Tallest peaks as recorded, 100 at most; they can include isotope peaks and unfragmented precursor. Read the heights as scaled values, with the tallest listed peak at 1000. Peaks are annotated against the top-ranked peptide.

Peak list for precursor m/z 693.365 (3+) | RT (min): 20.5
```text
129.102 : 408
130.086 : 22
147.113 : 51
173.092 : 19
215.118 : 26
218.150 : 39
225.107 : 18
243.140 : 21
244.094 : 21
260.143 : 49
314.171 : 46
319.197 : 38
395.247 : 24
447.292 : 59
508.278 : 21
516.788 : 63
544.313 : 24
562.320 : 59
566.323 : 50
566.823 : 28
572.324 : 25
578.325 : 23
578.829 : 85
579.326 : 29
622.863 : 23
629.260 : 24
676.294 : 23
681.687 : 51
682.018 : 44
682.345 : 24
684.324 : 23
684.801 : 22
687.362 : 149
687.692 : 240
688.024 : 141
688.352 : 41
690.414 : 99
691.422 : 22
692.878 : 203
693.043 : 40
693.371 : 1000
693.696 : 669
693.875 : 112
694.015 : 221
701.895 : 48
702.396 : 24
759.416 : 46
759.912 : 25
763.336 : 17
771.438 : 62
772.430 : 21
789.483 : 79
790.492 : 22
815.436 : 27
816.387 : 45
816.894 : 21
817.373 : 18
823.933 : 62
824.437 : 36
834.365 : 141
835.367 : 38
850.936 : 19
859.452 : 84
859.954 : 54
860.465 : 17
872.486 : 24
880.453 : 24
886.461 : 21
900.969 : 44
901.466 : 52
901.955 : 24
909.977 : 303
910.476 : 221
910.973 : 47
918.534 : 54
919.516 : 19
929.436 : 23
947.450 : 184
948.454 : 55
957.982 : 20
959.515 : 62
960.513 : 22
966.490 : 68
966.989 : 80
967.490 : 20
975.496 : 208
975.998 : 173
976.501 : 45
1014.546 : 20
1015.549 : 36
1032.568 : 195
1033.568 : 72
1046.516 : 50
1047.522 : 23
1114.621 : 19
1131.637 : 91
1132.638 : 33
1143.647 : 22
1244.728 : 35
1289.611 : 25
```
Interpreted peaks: y1-H2O+ (129.10), y17++ (909.98), parent-NH3+++ (687.69), y17++ isotope (910.48), y18++ (975.50), y9+ (1032.57), b9+ (947.45), y18++ isotope (976.00), parent-H2O+++ (687.36), parent-NH3+++ isotope (688.02), b8+ (834.37), y6+ (690.41), y10+ (1131.64), y16++ (859.45), b18++ isotope (966.99), y7+ (789.48), y9+ isotope (1033.57), b18++ (966.49), y9++ (516.79), y15++ (823.93), y5+ (562.32), y4+ (447.29), b9+ isotope (948.45), y8+ (918.53), y16++ isotope (859.95), y17-H2O++ isotope (901.47), y1+ (147.11), y10++ (566.32), b10+ (1046.52), b2+ (260.14), y13++ (701.90), y17++ 2nd isotope (910.97), y14++ (759.42), y18++ 2nd isotope (976.50), y17-H2O++ (900.97), y2+ (218.15), y3+ (319.20), b8+ isotope (835.37), y9-NH3+ (1015.55), y15++ isotope (824.44), y11+ (1244.73), y10+ isotope (1132.64), y10++ isotope (566.82), b12+ (1289.61), y14++ isotope (759.91), y7++ (395.25), y13++ isotope (702.40), b16++ (880.45), y5-H2O+ (544.31), b6+ (676.29), b9-H2O+ (929.44), b10+ isotope (1047.52), y11++ (622.86), y1-NH3+ (130.09), y7+ isotope (790.49), y6+ isotope (691.42), y9-NH3++ (508.28), int(NE) (244.09), b18++ 2nd isotope (967.49), b18-NH3++ (957.98), y9-H2O+ (1014.55), y10-NH3+ (1114.62), y16-NH3++ (850.94), int(TA) (173.09), b7+ (763.34)
Match: KMTAEDSALVNEVKDKTAK
P(correct): 99%
Close rivals: none close
Elemental formula: C87H152N24O32S
Theoretical neutral mass: 2077.0725 Da
Matched intensity: 59%
Bond coverage: 18 of 18
Protein: Tetratricopeptide TPR_2 repeat protein (Amuc_0544, B2UP12)
Location: 1031-1049

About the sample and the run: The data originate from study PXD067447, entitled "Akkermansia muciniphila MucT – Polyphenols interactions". Organism(s): Akkermansia muciniphila ATCC BAA-835. Sample conditions: strain: MucT (ATCC BAA-835); material: cells; medium: basal medium; treatment: vehicle control; time: 12 h. The proteins were cleaved with trypsin. MS instrument: Orbitrap Exploris 480 | fragmentation: HCD.